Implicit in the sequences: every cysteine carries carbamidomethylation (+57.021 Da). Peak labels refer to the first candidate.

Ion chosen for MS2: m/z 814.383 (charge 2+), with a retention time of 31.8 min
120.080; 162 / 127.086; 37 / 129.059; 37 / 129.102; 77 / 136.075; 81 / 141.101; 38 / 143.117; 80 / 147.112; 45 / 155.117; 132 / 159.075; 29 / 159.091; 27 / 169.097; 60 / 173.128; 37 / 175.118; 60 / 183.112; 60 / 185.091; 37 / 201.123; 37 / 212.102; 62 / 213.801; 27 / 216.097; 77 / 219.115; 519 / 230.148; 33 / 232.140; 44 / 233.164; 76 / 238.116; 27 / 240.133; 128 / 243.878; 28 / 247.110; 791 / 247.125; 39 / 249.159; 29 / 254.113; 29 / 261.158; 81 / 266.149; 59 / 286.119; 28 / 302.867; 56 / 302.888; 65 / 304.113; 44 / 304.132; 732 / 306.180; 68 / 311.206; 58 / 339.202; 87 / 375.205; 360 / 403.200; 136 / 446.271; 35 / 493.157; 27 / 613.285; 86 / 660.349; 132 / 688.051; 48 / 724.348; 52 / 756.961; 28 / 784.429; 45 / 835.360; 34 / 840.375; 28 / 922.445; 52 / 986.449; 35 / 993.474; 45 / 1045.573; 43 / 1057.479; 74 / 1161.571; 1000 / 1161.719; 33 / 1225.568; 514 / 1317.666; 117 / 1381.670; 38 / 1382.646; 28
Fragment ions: 175.118 y1 +R, 232.140 y2 +G, 446.271 y4 +LT, 724.348 y6 +MM[Oxidation], 986.449 y8 +FD, 1057.479 y9 +A, 1225.568 y11 +PA, 613.285 y11 2+, 247.110 b2 +M[Oxidation]V, 304.132 b3 +G, 403.200 b4 +V, 660.349 y6-CH4SO, 922.445 y8-CH4SO, 993.474 y9-CH4SO, 1161.571 y11-CH4SO, 1317.666 y13-CH4SO, 183.112 b2-CH4SO, 240.133 b3-CH4SO, 286.119 b3-H2O, 339.202 b4-CH4SO, 219.115 a2, 375.205 a4, 141.101 int PA-CO, 159.075 int TG, 169.097 int PA, 120.080 imm F
Assignment: M[Oxidation]VGVPAAFDMM[Oxidation]LTGR [55%] / M[Oxidation]VGVPAAFDM[Oxidation]MLTGR [45%]
The fragments leave the site open.
Source protein: Trifunctional enzyme subunit alpha, mitochondrial (Hadha, Q8BMS1) | Taxon: Mus musculus | Observed mass: 1626.751 Da

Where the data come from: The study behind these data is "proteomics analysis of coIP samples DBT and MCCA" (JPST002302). In terms of species, the sample is from Mus musculus. Sample details: genotype: wild type; treatment: anti-MCCA antibody pull-down. Cleaved with trypsin. The spectra come from Q Exactive, and fragmentation was by HCD.